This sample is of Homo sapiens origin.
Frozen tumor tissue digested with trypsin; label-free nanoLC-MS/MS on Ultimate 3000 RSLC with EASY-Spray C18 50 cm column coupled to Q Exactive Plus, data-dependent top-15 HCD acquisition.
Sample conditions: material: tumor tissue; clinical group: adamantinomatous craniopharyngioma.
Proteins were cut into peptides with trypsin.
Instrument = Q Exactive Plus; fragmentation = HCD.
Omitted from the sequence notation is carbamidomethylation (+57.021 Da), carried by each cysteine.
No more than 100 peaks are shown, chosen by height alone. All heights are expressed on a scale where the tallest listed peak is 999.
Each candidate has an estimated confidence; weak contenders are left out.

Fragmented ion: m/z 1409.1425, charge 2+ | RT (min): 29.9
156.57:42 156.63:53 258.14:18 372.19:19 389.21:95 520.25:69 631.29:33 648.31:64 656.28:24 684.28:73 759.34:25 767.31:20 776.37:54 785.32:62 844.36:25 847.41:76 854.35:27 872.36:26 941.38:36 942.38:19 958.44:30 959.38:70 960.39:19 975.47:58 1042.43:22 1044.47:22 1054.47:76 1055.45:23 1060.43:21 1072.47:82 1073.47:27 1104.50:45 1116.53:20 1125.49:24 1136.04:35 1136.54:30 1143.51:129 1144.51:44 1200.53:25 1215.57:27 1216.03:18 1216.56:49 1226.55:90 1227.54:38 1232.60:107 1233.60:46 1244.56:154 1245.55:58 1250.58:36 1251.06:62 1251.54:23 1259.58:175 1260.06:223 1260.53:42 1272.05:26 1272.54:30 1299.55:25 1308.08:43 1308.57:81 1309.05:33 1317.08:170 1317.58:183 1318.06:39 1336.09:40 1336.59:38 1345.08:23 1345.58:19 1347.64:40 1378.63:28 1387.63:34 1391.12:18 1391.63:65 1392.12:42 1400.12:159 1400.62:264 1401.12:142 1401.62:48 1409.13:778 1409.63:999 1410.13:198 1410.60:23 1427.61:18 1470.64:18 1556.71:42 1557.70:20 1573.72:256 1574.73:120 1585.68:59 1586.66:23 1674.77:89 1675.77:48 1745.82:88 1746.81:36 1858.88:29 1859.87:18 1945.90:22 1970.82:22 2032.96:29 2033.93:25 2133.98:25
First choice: AIN[+0.9840]SCHTSSLATPEDKEQAQQMNQK
How sure: 0.99
Not ruled out: none
Mods: deamidation on N3; Molecular formula: C113H185N35O45S2; Calculated monoisotopic mass: 2816.2705 Da; Organism: Homo sapiens; Precursor neutral mass: 2816.270 Da
Peak annotations: y2-NH3 258.14; y3-NH3 372.19; y3 389.21; y4 520.25; y5-NH3 631.29; y5 648.31; a6 656.28; b6 684.28; y6-NH3 759.34; b7-H2O 767.31; y6 776.37; b7 785.32; a8 844.36; y7 847.41; b8-H2O 854.35; b8 872.36; b9-H2O 941.38; b9-H2O M+1 942.38; y8-NH3 958.44; b9 959.38; b9 M+1 960.39; y8 975.47; b10-H2O 1054.47; b10-NH3 1055.45; b10 1072.47; y9 1104.50; b11-H2O 1125.49; y20²⁺ 1136.04; y20²⁺ M+1 1136.54; b11 1143.51; b11 M+1 1144.51; y10-NH3 1215.57; y21²⁺ 1216.03; a12 1216.56; b12-H2O 1226.55; b12-H2O M+1 1227.54; y10 1232.60; y10 M+1 1233.60; b12 1244.56; b12 M+1 1245.55; y22-H2O²⁺ 1250.58; y22-NH3²⁺ 1251.06; y22²⁺ 1259.58; b23²⁺ 1272.05; y23-H2O²⁺ 1308.08; y23-NH3²⁺ 1308.57; y23²⁺ 1317.08; y23²⁺ M+1 1317.58; b24²⁺ 1336.09; b24²⁺ M+1 1336.59; y11 1347.64; prec-H2O²⁺ 1400.12; prec-H2O²⁺ M+1 1400.62; prec-H2O²⁺ M+2 1401.12; prec-H2O²⁺ M+3 1401.62; b14 1470.64; y13-NH3 1556.71; y13-NH3 M+1 1557.70; y13 1573.72; y13 M+1 1574.73; b15 1585.68; y14 1674.77; y14 M+1 1675.77; y15 1745.82; y15 M+1 1746.81; y16 1858.88; y16 M+1 1859.87; y17 1945.90; y18 2032.96; y19 2133.98